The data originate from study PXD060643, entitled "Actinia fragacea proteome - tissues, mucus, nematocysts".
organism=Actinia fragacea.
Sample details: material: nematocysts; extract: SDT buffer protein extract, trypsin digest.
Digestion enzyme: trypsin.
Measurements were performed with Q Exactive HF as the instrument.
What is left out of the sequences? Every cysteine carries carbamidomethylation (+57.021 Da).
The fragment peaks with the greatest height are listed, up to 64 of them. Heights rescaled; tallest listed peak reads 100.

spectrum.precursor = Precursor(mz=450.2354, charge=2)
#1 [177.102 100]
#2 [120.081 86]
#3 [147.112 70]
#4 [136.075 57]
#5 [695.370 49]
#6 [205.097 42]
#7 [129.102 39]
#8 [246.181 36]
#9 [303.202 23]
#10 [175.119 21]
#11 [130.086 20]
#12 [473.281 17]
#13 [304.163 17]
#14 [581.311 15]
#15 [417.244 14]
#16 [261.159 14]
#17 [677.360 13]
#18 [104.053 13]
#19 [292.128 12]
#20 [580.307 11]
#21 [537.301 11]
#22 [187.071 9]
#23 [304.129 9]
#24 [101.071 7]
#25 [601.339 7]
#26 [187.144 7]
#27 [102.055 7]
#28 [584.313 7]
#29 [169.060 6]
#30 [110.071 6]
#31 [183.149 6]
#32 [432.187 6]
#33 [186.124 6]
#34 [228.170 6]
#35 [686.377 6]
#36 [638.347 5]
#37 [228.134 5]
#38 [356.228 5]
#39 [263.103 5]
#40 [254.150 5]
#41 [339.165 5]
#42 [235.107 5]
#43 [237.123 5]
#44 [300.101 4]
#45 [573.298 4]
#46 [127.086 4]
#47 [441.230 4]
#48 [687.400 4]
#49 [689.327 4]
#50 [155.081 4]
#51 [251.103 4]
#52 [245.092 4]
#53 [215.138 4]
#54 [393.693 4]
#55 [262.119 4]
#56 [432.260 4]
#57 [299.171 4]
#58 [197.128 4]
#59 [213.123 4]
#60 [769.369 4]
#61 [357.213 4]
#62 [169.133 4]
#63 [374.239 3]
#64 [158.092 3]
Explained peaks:
y(1) +K: 147.11
y(2) +V: 246.18
y(3) +Q: 374.24
y(4) +Y: 537.30
y(5) +T: 638.35
y(6) +G: 695.37
b(2) +GF: 205.10
b(3) +G: 262.12
y(1)-H2O: 129.10
y(1)-NH3: 130.09
y(2)-H2O: 228.17
y(3)-H2O: 356.23
y(3)-NH3: 357.21
y(6)-H2O: 677.36
a(2): 177.10
p-H2O^2: 441.23
QV internal: 228.13
YQ internal: 292.13
imm(Q): 101.07
imm(F): 120.08
imm(Y): 136.08
Proposed sequence: GFGTYQVK
Certainty: 99%
Modified residues: none
Calculated mass: 898.4549 Da
Error: +1.5 ppm
Matched intensity: 65%
Bonds covered: 6 of 7
Source protein: Uncharacterized protein LOC116300112 (LOC116300112, A0A6P8IEU1)
Location: 188-195
Neutral mass: 898.456 Da
Residues whose order the peaks leave open: G1-F2